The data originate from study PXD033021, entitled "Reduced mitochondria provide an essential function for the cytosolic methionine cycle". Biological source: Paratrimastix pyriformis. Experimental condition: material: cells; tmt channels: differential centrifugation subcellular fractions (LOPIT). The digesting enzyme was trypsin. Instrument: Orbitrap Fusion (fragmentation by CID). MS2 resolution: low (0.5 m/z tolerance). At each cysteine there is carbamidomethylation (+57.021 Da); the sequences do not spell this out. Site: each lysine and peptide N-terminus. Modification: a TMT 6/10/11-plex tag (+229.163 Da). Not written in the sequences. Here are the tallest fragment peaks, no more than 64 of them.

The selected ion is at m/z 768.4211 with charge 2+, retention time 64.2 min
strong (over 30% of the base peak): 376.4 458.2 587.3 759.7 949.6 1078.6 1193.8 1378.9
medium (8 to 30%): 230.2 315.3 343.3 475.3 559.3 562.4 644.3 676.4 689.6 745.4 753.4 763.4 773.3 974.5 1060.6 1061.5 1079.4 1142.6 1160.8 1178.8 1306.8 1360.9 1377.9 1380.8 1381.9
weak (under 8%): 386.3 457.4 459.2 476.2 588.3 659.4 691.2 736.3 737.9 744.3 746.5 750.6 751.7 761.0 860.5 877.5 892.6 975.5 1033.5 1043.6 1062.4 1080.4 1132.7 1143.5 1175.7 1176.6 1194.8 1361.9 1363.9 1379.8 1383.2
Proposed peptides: {"IDEGESNSVK": "confident, 99%"}
Molecular formula: C59[13C]8H112N14[15N]2O24 | Precursor mass error: +2.1 ppm | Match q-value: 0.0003 | Protein match: Nucleolar and coiled-body phosphoprotein 1 (PAPYR_858, A0ABQ8USZ7) | Location: 142-151 | Taxon: Paratrimastix pyriformis | Observed mass: 1534.828 Da | Residues the ladder does not order: none
Assigned peaks:
315.3  a1
343.3  b1
376.4  y1
457.4  y2-H2O
458.2  b2
459.2  b2 isotope
475.3  y2 or y7²⁺
559.3  a3
562.4  y3
587.3  b3
588.3  b3 isotope
644.3  b4
659.4  y4-NH3
676.4  y4
745.4  a5 or y5-H2O
759.7  parent-H2O²⁺
763.4  y5
773.3  b5
860.5  b6
892.6  y6
949.6  y7
974.5  b7
975.5  b7 isotope
1033.5  a8
1043.6  b8-H2O
1060.6  y8-H2O
1061.5  b8
1062.4  b8 isotope
1078.6  y8
1132.7  a9
1142.6  b9-H2O
1175.7  y9-H2O
1176.6  y9-NH3
1193.8  y9
1194.8  y9 isotope